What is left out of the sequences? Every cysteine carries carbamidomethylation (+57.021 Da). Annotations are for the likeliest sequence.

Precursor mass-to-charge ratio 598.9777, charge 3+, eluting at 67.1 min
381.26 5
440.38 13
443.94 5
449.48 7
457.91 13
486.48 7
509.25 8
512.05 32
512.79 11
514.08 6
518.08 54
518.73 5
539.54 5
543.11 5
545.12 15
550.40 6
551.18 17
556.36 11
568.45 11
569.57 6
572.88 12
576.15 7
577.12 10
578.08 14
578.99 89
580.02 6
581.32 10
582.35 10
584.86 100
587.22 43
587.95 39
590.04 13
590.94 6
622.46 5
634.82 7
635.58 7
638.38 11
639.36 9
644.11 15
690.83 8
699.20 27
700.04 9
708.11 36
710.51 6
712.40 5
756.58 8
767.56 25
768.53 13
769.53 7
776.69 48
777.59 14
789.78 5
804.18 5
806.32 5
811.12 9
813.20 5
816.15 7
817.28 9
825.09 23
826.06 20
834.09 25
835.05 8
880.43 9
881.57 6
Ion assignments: 381.26 (b3); 440.38 (y3 or y7-H2O++); 509.25 (b4); 518.08 (y12+++); 551.18 (y13+++ or y4-NH3); 568.45 (y4); 587.22 (y9++); 622.46 (b5); 644.11 (y10++); 708.11 (y11++); 756.58 (b12++); 776.69 (y12++); 825.09 (b13++); 880.43 (b7-H2O or y7-NH3)
Proposed peptide: [Carbamyl]-TVHQLFEETVQRHK
ID confidence: leaning, 80%
Could also be: something unlisted [doubtful, 20%]

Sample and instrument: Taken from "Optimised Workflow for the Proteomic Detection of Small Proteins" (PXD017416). The sample was taken from Bacillus subtilis subsp. subtilis str. 168. Sample conditions: strain: 168 trp+; material: cells; extract: Lys-C digest; method: LTQ Orbitrap Elite, CID. Dissociation method: CID. Expect fragment mass errors of up to 0.5 m/z.